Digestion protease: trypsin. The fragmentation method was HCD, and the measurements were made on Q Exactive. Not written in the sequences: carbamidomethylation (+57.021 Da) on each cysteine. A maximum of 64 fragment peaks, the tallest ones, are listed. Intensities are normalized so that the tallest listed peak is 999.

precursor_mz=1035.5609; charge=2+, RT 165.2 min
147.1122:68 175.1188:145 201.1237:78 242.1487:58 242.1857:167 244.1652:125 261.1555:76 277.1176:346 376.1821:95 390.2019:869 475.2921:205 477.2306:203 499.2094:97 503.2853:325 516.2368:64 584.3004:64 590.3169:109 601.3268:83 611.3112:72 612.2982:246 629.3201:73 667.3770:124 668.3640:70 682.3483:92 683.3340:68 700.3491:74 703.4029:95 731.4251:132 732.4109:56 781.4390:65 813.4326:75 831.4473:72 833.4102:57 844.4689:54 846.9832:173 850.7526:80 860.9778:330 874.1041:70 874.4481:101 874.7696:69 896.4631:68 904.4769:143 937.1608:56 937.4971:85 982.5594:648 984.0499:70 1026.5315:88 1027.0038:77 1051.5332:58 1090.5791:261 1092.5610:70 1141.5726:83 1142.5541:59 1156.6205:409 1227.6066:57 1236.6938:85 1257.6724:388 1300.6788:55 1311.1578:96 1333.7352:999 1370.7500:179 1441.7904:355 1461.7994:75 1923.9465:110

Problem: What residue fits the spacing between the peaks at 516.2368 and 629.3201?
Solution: The gap is 113.0833, which matches leucine or isoleucine (L/I), residue mass 113.0841.

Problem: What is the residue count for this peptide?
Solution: The peptide has 21 residues.

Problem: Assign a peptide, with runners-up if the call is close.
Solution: LSSGNGIAITPEQVLITN[Deamidated]GGK [firm]

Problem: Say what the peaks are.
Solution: 147.1122 y1, 261.1555 y3, 376.1821 y4, 477.2306 y5, 590.3169 y6, 703.4029 y7, 1156.6205 y11, 1257.6724 y12, 1370.7500 y13, 1441.7904 y14, 201.1237 b2, 516.2368 b6, 629.3201 b7, 700.3491 b8, 813.4326 b9, 499.2094 b6-NH3, 611.3112 b7-H2O, 612.2982 b7-NH3, 682.3483 b8-H2O, 683.3340 b8-NH3, 601.3268 a7, 242.1487 GIA internal